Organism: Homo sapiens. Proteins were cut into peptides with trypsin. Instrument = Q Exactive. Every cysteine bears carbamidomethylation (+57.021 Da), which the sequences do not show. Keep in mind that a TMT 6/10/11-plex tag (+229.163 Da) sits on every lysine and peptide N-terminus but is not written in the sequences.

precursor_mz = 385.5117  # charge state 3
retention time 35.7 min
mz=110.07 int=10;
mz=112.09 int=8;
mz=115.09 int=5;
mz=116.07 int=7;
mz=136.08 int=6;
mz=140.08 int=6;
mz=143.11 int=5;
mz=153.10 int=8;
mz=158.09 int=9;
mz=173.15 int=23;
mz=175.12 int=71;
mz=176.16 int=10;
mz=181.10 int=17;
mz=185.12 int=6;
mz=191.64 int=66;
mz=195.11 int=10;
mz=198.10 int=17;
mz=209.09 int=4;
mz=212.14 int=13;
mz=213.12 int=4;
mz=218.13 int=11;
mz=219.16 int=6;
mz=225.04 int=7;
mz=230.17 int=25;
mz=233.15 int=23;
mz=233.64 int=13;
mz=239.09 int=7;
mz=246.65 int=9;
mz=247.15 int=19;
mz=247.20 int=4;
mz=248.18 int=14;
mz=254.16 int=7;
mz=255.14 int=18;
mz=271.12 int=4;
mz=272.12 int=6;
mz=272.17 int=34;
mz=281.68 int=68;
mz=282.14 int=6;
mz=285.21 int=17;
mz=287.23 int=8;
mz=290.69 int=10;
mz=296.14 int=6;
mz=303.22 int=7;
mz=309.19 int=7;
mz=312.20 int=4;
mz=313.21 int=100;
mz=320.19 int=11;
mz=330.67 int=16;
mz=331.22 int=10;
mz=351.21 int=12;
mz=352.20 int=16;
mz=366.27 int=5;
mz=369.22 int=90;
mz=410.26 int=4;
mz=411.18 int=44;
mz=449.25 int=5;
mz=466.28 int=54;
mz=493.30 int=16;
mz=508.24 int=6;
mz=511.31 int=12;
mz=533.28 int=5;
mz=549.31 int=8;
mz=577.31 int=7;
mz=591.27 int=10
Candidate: T(ph)PT(ph)PPPR 0.99
Mass error: -0.4 ppm
Matched intensity: 41%
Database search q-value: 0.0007
Species: Homo sapiens
Precursor neutral mass: 1153.513 Da
Order taken from the database: none
Peak annotations:
mz=110.07 int=10 <?>;
mz=112.09 int=8 <immonium R-NH3>;
mz=115.09 int=5 <?>;
mz=116.07 int=7 <?>;
mz=136.08 int=6 <?>;
mz=140.08 int=6 <?>;
mz=143.11 int=5 <?>;
mz=153.10 int=8 <?>;
mz=158.09 int=9 <y1-NH3>;
mz=173.15 int=23 <?>;
mz=175.12 int=71 <y1>;
mz=176.16 int=10 <?>;
mz=181.10 int=17 <?>;
mz=185.12 int=6 <y3++>;
mz=191.64 int=66 <?>;
mz=195.11 int=10 <?>;
mz=198.10 int=17 <?>;
mz=209.09 int=4 <?>;
mz=212.14 int=13 <?>;
mz=213.12 int=4 <?>;
mz=218.13 int=11 <?>;
mz=219.16 int=6 <?>;
mz=225.04 int=7 <?>;
mz=230.17 int=25 <whole tag>;
mz=233.15 int=23 <?>;
mz=233.64 int=13 <y4++>;
mz=239.09 int=7 <?>;
mz=246.65 int=9 <?>;
mz=247.15 int=19 <?>;
mz=247.20 int=4 <?>;
mz=248.18 int=14 <?>;
mz=254.16 int=7 <y2-H2O>;
mz=255.14 int=18 <y2-NH3>;
mz=271.12 int=4 <?>;
mz=272.12 int=6 <?>;
mz=272.17 int=34 <y2>;
mz=281.68 int=68 <?>;
mz=282.14 int=6 <?>;
mz=285.21 int=17 <?>;
mz=287.23 int=8 <?>;
mz=290.69 int=10 <?>;
mz=296.14 int=6 <?>;
mz=303.22 int=7 <?>;
mz=309.19 int=7 <?>;
mz=312.20 int=4 <?>;
mz=313.21 int=100 <?>;
mz=320.19 int=11 <?>;
mz=330.67 int=16 <?>;
mz=331.22 int=10 <?>;
mz=351.21 int=12 <y3-H2O>;
mz=352.20 int=16 <y3-NH3>;
mz=366.27 int=5 <?>;
mz=369.22 int=90 <y3>;
mz=410.26 int=4 <b2-H3PO4>;
mz=411.18 int=44 <b1>;
mz=449.25 int=5 <y4-NH3>;
mz=466.28 int=54 <y4>;
mz=493.30 int=16 <?>;
mz=508.24 int=6 <b2>;
mz=511.31 int=12 <?>;
mz=533.28 int=5 <?>;
mz=549.31 int=8 <y5-H3PO4>;
mz=577.31 int=7 <?>;
mz=591.27 int=10 <b3-H3PO4>